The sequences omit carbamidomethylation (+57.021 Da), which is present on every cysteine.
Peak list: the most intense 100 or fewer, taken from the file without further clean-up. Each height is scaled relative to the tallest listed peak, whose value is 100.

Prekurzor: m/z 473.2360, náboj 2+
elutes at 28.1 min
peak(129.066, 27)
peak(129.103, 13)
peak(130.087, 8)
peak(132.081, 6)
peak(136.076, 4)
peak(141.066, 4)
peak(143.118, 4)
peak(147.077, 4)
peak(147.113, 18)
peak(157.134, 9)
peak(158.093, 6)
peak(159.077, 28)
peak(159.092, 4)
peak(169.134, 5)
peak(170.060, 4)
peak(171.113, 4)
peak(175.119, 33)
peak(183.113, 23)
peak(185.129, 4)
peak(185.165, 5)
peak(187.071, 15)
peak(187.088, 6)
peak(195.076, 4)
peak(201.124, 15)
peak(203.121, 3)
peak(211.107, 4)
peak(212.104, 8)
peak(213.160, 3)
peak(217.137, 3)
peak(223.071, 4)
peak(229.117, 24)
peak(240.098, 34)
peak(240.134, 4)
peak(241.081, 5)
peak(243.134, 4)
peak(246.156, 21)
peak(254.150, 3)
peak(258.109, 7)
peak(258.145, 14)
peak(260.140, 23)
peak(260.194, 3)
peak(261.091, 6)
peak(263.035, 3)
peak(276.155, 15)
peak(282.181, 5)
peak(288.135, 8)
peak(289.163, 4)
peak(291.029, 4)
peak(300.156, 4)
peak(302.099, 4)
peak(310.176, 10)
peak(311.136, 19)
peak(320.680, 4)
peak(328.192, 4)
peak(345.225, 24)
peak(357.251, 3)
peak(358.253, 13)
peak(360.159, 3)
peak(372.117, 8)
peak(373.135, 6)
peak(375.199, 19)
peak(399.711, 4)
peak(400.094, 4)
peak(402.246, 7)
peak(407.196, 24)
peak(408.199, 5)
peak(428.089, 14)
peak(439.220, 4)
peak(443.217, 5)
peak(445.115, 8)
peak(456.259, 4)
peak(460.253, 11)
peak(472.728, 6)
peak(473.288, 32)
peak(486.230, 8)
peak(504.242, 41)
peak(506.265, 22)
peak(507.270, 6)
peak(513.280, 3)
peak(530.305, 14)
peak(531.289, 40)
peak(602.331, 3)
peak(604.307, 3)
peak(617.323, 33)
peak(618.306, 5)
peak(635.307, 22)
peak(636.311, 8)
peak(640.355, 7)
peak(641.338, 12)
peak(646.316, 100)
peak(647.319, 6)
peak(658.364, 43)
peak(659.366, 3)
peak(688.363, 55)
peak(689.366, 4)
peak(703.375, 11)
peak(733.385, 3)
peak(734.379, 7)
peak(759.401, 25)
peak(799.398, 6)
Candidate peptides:
#1 DAIDADAVR, probability 0.99
Precursor error: +1.2 ppm
Explained intensity: 26%
Observed mass: 944.457 Da
Ion assignments:
158.093 → y1-NH3+
159.077 → a2+
175.119 → y1+
187.071 → b2+
258.109 → internal ADA
300.156 → b3+
302.099 → internal DAD
345.225 → y3+
373.135 → internal DADA
460.253 → y4+
513.280 → y5-H2O+
531.289 → y5+
646.316 → y6+
647.319 → y6+ isotope
759.401 → y7+

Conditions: In terms of species, the sample is from Moorella thermoacetica ATCC 39073. Experimental condition: strain: ATCC 39073. The digestion used trypsin. The fragmentation method was HCD, and the measurements were made on Orbitrap Fusion Lumos.